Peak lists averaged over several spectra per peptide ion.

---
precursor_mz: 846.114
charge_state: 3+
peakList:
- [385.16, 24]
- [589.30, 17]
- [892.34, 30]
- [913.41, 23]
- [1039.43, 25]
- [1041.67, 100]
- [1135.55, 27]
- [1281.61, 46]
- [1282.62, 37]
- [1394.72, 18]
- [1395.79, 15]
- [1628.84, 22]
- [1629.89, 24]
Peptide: TQLLMSYAPHIIQFLDALYNGK
Estimated probability: 0.60
Peak labels: y11 = 1281.61; y11 iso1 = 1282.62; y12 = 1394.72; y12 iso1 = 1395.79; y14 = 1628.84; y14 iso1 = 1629.89

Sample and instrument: organism=Zea mays. These are HCD spectra. Fragment m/z values are accurate only to about 0.5.